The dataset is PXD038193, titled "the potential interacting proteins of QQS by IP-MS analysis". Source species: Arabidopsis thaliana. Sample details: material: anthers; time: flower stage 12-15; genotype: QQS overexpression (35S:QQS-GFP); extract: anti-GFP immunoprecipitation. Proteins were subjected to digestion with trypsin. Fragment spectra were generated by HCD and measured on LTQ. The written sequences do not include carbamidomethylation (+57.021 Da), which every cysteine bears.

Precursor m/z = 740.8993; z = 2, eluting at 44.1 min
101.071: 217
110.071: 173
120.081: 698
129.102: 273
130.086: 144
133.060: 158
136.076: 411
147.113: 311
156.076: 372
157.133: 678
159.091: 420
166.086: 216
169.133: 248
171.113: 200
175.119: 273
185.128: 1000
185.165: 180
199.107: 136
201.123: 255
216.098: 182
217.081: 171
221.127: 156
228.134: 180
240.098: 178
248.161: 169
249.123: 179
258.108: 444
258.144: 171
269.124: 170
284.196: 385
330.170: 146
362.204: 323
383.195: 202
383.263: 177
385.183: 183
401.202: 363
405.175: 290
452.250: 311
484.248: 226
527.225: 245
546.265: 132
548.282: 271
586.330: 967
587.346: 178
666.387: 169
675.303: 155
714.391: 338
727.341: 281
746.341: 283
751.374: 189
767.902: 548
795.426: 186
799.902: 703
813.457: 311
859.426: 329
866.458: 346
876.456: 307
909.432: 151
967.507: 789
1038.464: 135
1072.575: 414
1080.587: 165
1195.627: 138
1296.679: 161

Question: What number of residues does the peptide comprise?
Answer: The peptide is 14 residues long.

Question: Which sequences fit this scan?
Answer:
1. LATDITAETLGFTK, firm

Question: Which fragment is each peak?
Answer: 185.128 [b2+], 967.507 [y9+], 120.081 [imm(F)], 157.133 [a2+], 401.202 [b4+], 866.458 [y8+], 147.113 [y1+], 452.250 [y4+], 129.102 [y1-H2O+], 383.195 [b4-H2O+], 795.426 [y7+], 248.161 [y2+], 666.387 [y6+], 1080.587 [y10+], 1296.679 [y12+], 130.086 [y1-NH3+], 1195.627 [y11+]